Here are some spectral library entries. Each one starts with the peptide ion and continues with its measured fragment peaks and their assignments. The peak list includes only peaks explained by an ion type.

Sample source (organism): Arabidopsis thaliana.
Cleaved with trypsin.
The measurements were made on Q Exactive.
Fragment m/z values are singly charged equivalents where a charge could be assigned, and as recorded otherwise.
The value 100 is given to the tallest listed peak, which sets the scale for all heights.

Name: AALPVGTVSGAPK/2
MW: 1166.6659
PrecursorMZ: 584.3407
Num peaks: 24
84.081 12 K-NH3 immonium
86.097 86 L/I immonium
115.086 8 a2
129.102 15 y1-H2O
130.086 2 y1-NH3
143.081 12 b2
147.112 5 y1
169.133 28 int(PV-CO)
173.128 4 int(TV-CO)
183.148 3 int(LP-CO)
187.107 7 int(VS)
197.128 20 int(PV)
201.122 2 int(TV)
211.144 9 int(LP)
216.096 3 int(SGA)
244.165 11 y2
254.149 4 int(PVG)
256.165 6 b3
459.255 7 y5
513.305 6 y11²⁺
558.319 5 y6
716.393 49 y8
815.461 9 y9
912.511 100 y10
ID confidence: secure, 99%

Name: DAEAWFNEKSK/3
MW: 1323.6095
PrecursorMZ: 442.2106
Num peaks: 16
102.055 28 E immonium
120.081 68 F immonium
129.102 99 y1-H2O
130.086 20 y1-NH3
147.113 40 y1
159.077 100 a2
159.092 57 W immonium
187.071 38 b2
234.145 9 y2
316.115 9 b3
376.700 12 y6²⁺
461.226 13 y7-NH3²⁺
605.325 24 y5
752.394 68 y6
938.474 18 y7
1120.539 13 y9-H2O
ID confidence: secure, 99%

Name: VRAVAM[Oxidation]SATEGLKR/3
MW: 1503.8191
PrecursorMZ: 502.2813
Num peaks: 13
120.080 17 b2-NH3²⁺
175.119 63 y1
292.677 18 y5-H2O²⁺
299.218 10 a3
327.214 11 b3
473.320 52 y4
480.947 43 prec-CH4SO³⁺
497.320 43 b5
602.359 30 y5
703.410 100 y6
713.371 22 b7-H2O
731.384 19 b7
774.443 15 y7
ID confidence: secure, 99%

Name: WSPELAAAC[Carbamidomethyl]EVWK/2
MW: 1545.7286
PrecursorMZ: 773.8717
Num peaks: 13
129.102 21 y1-H2O
147.112 60 y1
159.091 35 W immonium
199.107 48 int(PE-CO)
227.102 99 int(PE)
333.191 32 y2
340.184 23 int(PEL)
637.312 56 y11²⁺
863.409 100 y7
934.439 69 y8
1047.529 52 y9
1176.556 40 y10
1273.638 64 y11
ID confidence: secure, 99%